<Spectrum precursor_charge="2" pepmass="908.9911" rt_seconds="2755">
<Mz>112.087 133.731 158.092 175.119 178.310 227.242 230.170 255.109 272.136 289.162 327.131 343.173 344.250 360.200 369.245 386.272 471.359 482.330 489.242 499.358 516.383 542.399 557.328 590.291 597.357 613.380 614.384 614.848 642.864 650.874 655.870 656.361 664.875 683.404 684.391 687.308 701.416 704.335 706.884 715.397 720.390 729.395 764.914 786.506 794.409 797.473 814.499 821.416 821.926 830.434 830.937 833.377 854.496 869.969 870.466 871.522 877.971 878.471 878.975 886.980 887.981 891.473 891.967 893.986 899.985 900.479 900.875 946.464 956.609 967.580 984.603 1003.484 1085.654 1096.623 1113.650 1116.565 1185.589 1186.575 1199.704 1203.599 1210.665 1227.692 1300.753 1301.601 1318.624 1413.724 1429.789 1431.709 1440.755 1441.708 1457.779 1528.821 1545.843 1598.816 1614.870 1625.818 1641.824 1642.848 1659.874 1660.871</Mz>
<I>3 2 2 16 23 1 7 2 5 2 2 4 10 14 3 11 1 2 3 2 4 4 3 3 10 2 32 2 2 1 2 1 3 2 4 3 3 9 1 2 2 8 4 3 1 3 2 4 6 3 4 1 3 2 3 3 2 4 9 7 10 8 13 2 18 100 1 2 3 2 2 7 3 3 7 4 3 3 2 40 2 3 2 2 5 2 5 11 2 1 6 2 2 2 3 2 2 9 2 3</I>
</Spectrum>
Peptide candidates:
* [TMT6plex]-RLDSIGLENTEANR, 99%
Modifications: a TMT 6/10/11-plex tag on the N-terminus | Elemental formula: C72[13C]4H130N23[15N]O27 | Calculated monoisotopic mass: 1815.9642 Da | Error: +1.9 ppm | Residues the ladder does not order: none
Fragment annotation: 112.087 is imm. R-NH3, 158.092 is y1-NH3, 175.119 is y1, 230.170 is tag ion, 272.136 is y2-NH3, 289.162 is y2, 343.173 is y3-NH3, 360.200 is y3, 386.272 is b1, 471.359 is a2, 482.330 is b2-NH3, 489.242 is y4, 499.358 is b2, 557.328 is b8 2+, 590.291 is y5, 597.357 is b3-NH3, 614.384 is b3, 655.870 is b10-H2O 2+, 656.361 is b10-NH3 2+, 664.875 is b10 2+, 683.404 is b4-H2O, 684.391 is b4-NH3, 687.308 is y6-NH3, 701.416 is b4, 704.335 is y6, 720.390 is b11-H2O 2+, 729.395 is b11 2+, 764.914 is b12 2+, 786.506 is a5, 797.473 is b5-NH3, 814.499 is b5, 833.377 is y7, 854.496 is b6-NH3, 871.522 is b6, 899.985 is precursor-H2O 2+, 900.479 is precursor-NH3 2+, 946.464 is y8, 956.609 is a7, 967.580 is b7-NH3, 984.603 is b7, 1003.484 is y9, 1085.654 is a8, 1096.623 is b8-NH3, 1113.650 is b8, 1116.565 is y10, 1185.589 is y11-H2O, 1186.575 is y11-NH3, 1199.704 is a9, 1203.599 is y11, 1210.665 is b9-NH3, 1227.692 is b9, 1301.601 is y12-NH3, 1318.624 is y12, 1429.789 is a11, 1431.709 is y13, 1440.755 is b11-NH3, 1457.779 is b11, 1528.821 is b12

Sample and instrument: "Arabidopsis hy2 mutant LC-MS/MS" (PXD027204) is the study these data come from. Organism: Arabidopsis thaliana. Sample details: strain: Col-4; material: seedlings; genotype: wild type; medium: half-strength Murashige and Skoog, 1% sucrose, agar; fraction: 5. The protein sample was treated with trypsin for digestion. Instrument: Orbitrap Fusion Lumos (fragmentation by HCD).